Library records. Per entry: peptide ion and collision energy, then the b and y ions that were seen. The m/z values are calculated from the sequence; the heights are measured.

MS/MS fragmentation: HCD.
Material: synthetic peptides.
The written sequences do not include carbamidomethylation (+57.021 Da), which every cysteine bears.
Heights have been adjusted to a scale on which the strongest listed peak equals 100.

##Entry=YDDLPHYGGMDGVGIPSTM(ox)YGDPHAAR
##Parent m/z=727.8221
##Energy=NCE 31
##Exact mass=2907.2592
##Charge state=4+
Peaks
175.119 = 7% <y1>
227.630 = 3% <y4^2>
246.156 = 3% <y2>
276.156 = 27% <y5^2>
279.098 = 5% <b2>
317.193 = 5% <y3>
394.124 = 11% <b3>
440.200 = 16% <y12^3>
443.712 = 2% <y8^2>
454.252 = 3% <y4>
481.206 = 1% <b8^2>
507.209 = 2% <b4>
517.230 = 4% <y9^2>
551.305 = 46% <y5>
567.753 = 7% <y10^2>
587.274 = 27% <y17^3>
611.269 = 7% <y11^2>
632.751 = 2% <b11^2>
659.796 = 100% <y12^2>
661.261 = 5% <b12^2>
666.332 = 3% <y6>
710.796 = 1% <b13^2>
716.338 = 3% <y13^2>
723.353 = 12% <y7>
739.306 = 4% <b14^2>
741.320 = 1% <b6>
744.849 = 4% <y14^2>
886.417 = 11% <y8>
904.384 = 2% <b7>
961.405 = 1% <b8>
974.438 = 1% <y19^2>
1033.452 = 3% <y9>
1084.480 = 2% <y21^2>
1134.500 = 2% <y10>
1149.467 = 2% <b10>
1221.532 = 2% <y11>
1264.494 = 2% <b11>
1315.592 = 1% <y25^2>
1318.584 = 4% <y12>
1321.515 = 10% <b12>
1420.584 = 2% <b13>
1477.605 = 12% <b14>
1590.689 = 3% <b15>

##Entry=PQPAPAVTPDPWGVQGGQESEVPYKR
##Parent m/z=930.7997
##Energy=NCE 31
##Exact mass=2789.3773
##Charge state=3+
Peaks
175.119 = 26% <y1>
226.119 = 100% <b2>
394.208 = 25% <b4>
563.330 = 58% <y4>
568.291 = 6% <y9^2>
596.801 = 6% <y10^2>
625.312 = 11% <y11^2>
661.367 = 11% <b7>
662.398 = 13% <y5>
689.341 = 8% <y12^2>
738.876 = 5% <y13^2>
762.414 = 16% <b8>
767.386 = 7% <y14^2>
878.473 = 22% <y7>
908.952 = 87% <y16^2>
966.466 = 6% <y17^2>
974.494 = 11% <b10>
1007.516 = 11% <y8>
1014.992 = 51% <y18^2>
1065.516 = 31% <y19^2>
1115.050 = 10% <y20^2>
1150.569 = 10% <y21^2>
1192.596 = 13% <y10>
1199.095 = 54% <y22^2>
1249.617 = 46% <y11>
1283.140 = 49% <y24^2>
1377.676 = 26% <y12>
1533.766 = 17% <y14>
1816.898 = 21% <y16>

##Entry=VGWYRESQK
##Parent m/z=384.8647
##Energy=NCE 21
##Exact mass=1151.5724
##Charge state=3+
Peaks
147.113 = 2% <y1>
157.097 = 4% <b2>
362.203 = 1% <y3>
405.709 = 5% <y6^2>
491.246 = 1% <y4>
498.749 = 21% <y7^2>
527.259 = 100% <y8^2>
810.410 = 1% <y6>